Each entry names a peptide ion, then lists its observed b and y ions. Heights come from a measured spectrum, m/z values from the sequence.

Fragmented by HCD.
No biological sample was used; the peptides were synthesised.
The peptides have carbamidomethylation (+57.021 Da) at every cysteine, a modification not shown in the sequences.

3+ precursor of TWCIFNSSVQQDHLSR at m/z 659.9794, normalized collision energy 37
175.119   22.5 (y1)
262.151   33.8 (y2)
288.134   78.9 (b2)
314.164   4.2 (y5^2+)
375.235   26.8 (y3)
442.223   2.8 (y7^2+)
448.165   18.3 (b3)
512.294   100.0 (y4)
535.273   2.8 (y9^2+)
578.789   8.5 (y10^2+)
627.321   35.2 (y5)
635.810   5.6 (y11^2+)
709.345   8.5 (y12^2+)
755.379   40.8 (y6)
883.438   64.8 (y7)
982.506   31.0 (y8)
1069.538   36.6 (y9)
1156.571   33.8 (y10)
1270.613   25.3 (y11)
1417.682   19.7 (y12)

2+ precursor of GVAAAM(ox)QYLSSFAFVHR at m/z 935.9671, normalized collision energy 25
157.097   8.0 (b2)
175.119   42.0 (y1)
228.134   29.0 (b3)
299.171   20.0 (b4)
312.178   65.0 (y2)
370.208   25.0 (b5)
411.246   48.0 (y3)
517.244   19.0 (b6)
558.315   38.0 (y4)
629.352   35.0 (y5)
645.302   17.0 (b7)
677.849   3.0 (y11^2+)
751.366   28.0 (y12^2+)
776.420   25.0 (y6)
786.885   33.0 (y13^2+)
808.366   24.0 (b8)
822.404   46.0 (y14^2+)
857.922   48.0 (y15^2+)
863.452   42.0 (y7)
921.450   26.0 (b9)
950.484   100.0 (y8)
1008.482   8.0 (b10)
1063.568   75.0 (y9)
1095.514   4.0 (b11)
1226.632   59.0 (y10)
1313.620   9.0 (b13)
1354.690   40.0 (y11)
1460.688   5.0 (b14)
1501.726   26.0 (y12)
1559.756   5.0 (b15)
1572.763   11.0 (y13)
1696.815   9.0 (b16)

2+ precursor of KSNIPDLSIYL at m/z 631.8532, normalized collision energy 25
132.102   14.0 (y1)
295.165   94.0 (y2)
408.249   3.0 (y3)
428.232   4.0 (b8^2+)
443.261   36.0 (b4)
484.774   7.0 (b9^2+)
495.281   2.0 (y4)
540.314   1.0 (b5)
566.306   13.0 (b10^2+)
655.341   2.0 (b6)
768.425   14.0 (b7)
820.445   22.0 (y7)
855.457   20.0 (b8)
968.541   100.0 (b9)
1131.604   19.0 (b10)

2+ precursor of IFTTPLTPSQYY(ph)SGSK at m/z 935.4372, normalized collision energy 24
147.113   3.0 (y1)
261.160   33.0 (b2)
291.166   2.0 (y3)
362.207   16.0 (b3)
378.198   6.0 (y4)
463.255   14.0 (b4)
548.721   2.0 (y9^2+)
560.308   3.0 (b5)
599.245   3.0 (y10^2+)
621.228   7.0 (y5)
673.392   9.0 (b6)
704.313   91.0 (y12^2+)
754.837   24.0 (y13^2+)
774.440   9.0 (b7)
784.291   6.0 (y6)
805.361   10.0 (y14^2+)
878.895   3.0 (y15^2+)
999.382   4.0 (y8)
1096.435   100.0 (y9)
1197.482   33.0 (y10)
1310.566   6.0 (y11)
1407.619   83.0 (y12)
1508.667   4.0 (y13)
1609.715   5.0 (y14)

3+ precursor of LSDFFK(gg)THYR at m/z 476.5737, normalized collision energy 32
175.119   21.0 (y1)
201.123   14.0 (b2)
288.648   1.0 (y4^2+)
316.150   4.0 (b3)
338.182   40.0 (y2)
409.717   19.0 (y5^2+)
475.241   44.0 (y3)
477.240   1.0 (b7^2+)
483.251   52.0 (y6^2+)
556.785   51.0 (y7^2+)
576.289   100.0 (y4)
614.299   30.0 (y8^2+)
657.815   52.0 (y9^2+)
818.427   72.0 (y5)
965.495   46.0 (y6)
1112.564   7.0 (y7)

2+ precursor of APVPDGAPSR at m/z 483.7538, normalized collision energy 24
169.097   22.0 (b2)
268.166   33.0 (b3)
350.175   36.0 (y7^2+)
359.204   2.0 (y3)
399.709   11.0 (y8^2+)
448.235   6.0 (y9^2+)
487.262   7.0 (y5)
602.289   4.0 (y6)
699.342   100.0 (y7)
798.410   9.0 (y8)

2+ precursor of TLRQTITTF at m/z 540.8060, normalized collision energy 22
166.086   52.0 (y1)
215.139   6.0 (b2)
267.134   89.0 (y2)
357.219   4.0 (b6^2+)
368.182   36.0 (y3)
371.240   5.0 (b3)
407.743   13.0 (b7^2+)
458.267   26.0 (b8^2+)
481.266   4.0 (y4)
499.299   2.0 (b4)
600.346   11.0 (b5)
713.430   95.0 (b6)
814.478   100.0 (b7)
866.473   9.0 (y7)
915.526   43.0 (b8)

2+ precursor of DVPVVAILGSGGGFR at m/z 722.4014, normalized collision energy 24
175.119   1.0 (y1)
215.103   5.0 (b2)
312.155   6.0 (b3)
322.187   1.0 (y2)
379.209   2.0 (y3)
411.224   12.0 (b4)
436.230   4.0 (y4)
493.252   11.0 (y5)
510.292   13.0 (b5)
580.284   15.0 (y6)
581.329   16.0 (b6)
615.354   100.0 (y13^2+)
637.305   81.0 (y7)
694.413   18.0 (b7)
750.389   37.0 (y8)
807.497   16.0 (b8)
863.473   23.0 (y9)
934.510   36.0 (y10)
951.551   2.0 (b10)
1033.579   23.0 (y11)
1132.647   4.0 (y12)
1229.700   11.0 (y13)

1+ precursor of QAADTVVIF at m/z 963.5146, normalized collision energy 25
200.103   5.0 (b2)
271.140   7.0 (b3)
279.170   2.0 (y2)
378.239   1.0 (y3)
386.167   23.0 (b4)
487.215   19.0 (b5)
578.355   1.0 (y5)
586.283   75.0 (b6)
685.352   100.0 (b7)
798.436   47.0 (b8)

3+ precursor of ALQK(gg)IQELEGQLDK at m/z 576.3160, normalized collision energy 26
147.113   7.0 (y1)
185.128   40.0 (b2)
262.140   13.0 (y2)
278.166   2.0 (b4^2+)
313.187   14.0 (b3)
334.708   5.0 (b5^2+)
345.177   2.0 (y6^2+)
375.224   12.0 (y3)
398.737   8.0 (b6^2+)
401.719   12.0 (y7^2+)
463.259   15.0 (b7^2+)
503.282   5.0 (y4)
519.801   6.0 (b8^2+)
530.269   11.0 (y9^2+)
555.325   19.0 (b4)
560.304   76.0 (y5)
584.322   2.0 (b9^2+)
586.812   6.0 (y10^2+)
668.409   23.0 (b5)
689.346   100.0 (y6)
707.880   56.0 (y11^2+)
771.910   73.0 (y12^2+)
796.468   10.0 (b6)
802.430   51.0 (y7)
828.452   7.0 (y13^2+)
925.510   24.0 (b7)
931.473   55.0 (y8)
1038.594   4.0 (b8)
1059.532   21.0 (y9)
1172.616   7.0 (y10)

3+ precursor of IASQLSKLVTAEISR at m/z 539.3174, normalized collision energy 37
175.119   10.0 (y1)
185.128   31.0 (b2)
262.151   9.0 (y2)
272.160   3.0 (b3)
375.235   22.0 (y3)
400.219   9.0 (b4)
504.278   29.0 (y4)
508.809   5.0 (y9^2+)
513.303   3.0 (b5)
552.325   7.0 (y10^2+)
575.315   37.0 (y5)
608.867   5.0 (y11^2+)
672.896   3.0 (y12^2+)
676.362   100.0 (y6)
716.412   20.0 (y13^2+)
728.430   10.0 (b7)
751.930   18.0 (y14^2+)
775.431   58.0 (y7)
841.514   12.0 (b8)
888.515   57.0 (y8)
1016.610   18.0 (y9)
1103.642   36.0 (y10)
1216.726   11.0 (y11)

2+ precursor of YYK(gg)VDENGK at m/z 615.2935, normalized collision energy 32
147.113   5.0 (y1)
204.134   15.0 (y2)
318.177   19.0 (y3)
327.134   15.0 (b2)
447.220   25.0 (y4)
452.230   24.0 (y7^2+)
533.762   44.0 (y8^2+)
562.247   59.0 (y5)
569.272   49.0 (b3)
661.315   100.0 (y6)
668.340   6.0 (b4)
783.367   2.0 (b5)
903.453   90.0 (y7)
912.410   2.0 (b6)
1066.516   18.0 (y8)

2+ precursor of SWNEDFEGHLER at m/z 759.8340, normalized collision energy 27
175.119   20.0 (y1)
274.119   85.0 (b2)
304.162   20.0 (y2)
388.162   16.0 (b3)
417.246   24.0 (y3)
444.222   4.0 (y7^2+)
501.736   6.0 (y8^2+)
517.204   12.0 (b4)
554.305   16.0 (y4)
566.257   7.0 (y9^2+)
611.326   66.0 (y5)
623.278   81.0 (y10^2+)
632.231   10.0 (b5)
716.318   18.0 (y11^2+)
740.369   49.0 (y6)
779.299   4.0 (b6)
887.437   56.0 (y7)
908.342   4.0 (b7)
1002.464   71.0 (y8)
1102.422   8.0 (b9)
1131.506   50.0 (y9)
1215.506   5.0 (b10)
1245.549   100.0 (y10)
1344.549   6.0 (b11)

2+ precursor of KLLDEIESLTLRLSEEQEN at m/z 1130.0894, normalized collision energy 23
133.061   3.0 (y1)
242.186   3.0 (b2)
390.162   13.0 (y3)
470.297   36.0 (b4)
519.205   10.0 (y4)
599.340   9.0 (b5)
648.247   7.0 (y5)
712.424   18.0 (b6)
735.279   7.0 (y6)
841.467   19.0 (b7)
848.363   14.0 (y7)
870.991   9.0 (b15^2+)
935.512   18.0 (b16^2+)
999.541   43.0 (b17^2+)
1004.464   18.0 (y8)
1009.500   15.0 (y17^2+)
1041.583   17.0 (b9)
1064.063   100.0 (b18^2+)
1066.042   11.0 (y18^2+)
1117.548   11.0 (y9)
1142.630   10.0 (b10)
1218.596   18.0 (y10)
1255.714   9.0 (b11)
1418.712   5.0 (y12)